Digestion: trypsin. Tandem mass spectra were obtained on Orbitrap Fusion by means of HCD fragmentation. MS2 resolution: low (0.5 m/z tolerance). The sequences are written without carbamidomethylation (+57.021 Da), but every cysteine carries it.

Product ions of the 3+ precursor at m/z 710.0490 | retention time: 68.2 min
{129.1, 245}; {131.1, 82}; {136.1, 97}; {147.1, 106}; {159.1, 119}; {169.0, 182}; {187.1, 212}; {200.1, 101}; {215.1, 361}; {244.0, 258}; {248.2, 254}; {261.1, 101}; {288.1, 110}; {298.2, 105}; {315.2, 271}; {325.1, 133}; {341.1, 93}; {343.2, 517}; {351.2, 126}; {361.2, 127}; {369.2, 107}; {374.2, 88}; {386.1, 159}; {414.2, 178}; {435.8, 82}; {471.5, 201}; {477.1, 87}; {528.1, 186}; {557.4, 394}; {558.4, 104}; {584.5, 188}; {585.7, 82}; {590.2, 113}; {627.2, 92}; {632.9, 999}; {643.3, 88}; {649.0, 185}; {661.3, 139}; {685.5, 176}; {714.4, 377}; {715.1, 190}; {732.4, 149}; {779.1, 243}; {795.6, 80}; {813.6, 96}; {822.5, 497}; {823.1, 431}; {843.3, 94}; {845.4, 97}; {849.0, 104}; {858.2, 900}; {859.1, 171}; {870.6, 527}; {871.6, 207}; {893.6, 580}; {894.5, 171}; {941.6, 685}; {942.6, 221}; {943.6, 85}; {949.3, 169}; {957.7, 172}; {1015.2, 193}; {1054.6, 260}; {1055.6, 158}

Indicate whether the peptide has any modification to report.
No, there is none to report.

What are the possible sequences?
VDQAASEMELIAGQKPVITK 99%

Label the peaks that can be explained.
858.2  y(16)^2
941.6  y(9)
893.6  y(17)^2
870.6  y(8)
343.2  b(3)
822.5  y(15)^2
557.4  y(5)
714.4  y(13)^2
215.1  b(2)
315.2  a(3)
1054.6  y(10)
248.2  y(2)
129.1  y(1)-H2O
779.1  y(14)^2
942.6  y(9) 13C
187.1  a(2)
871.6  y(8) 13C
471.5  y(9)^2
1015.2  y(19)^2
584.5  y(11)^2
528.1  y(10)^2
649.0  y(12)^2
414.2  b(4)
685.5  y(6)
957.7  y(18)^2
1055.6  y(10) 13C
325.1  b(3)-H2O
361.2  y(3)
147.1  y(1)
558.4  y(5) 13C
813.6  y(7)
435.8  y(8)^2
795.6  y(7)-H2O

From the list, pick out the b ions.
b2, b3 and b4.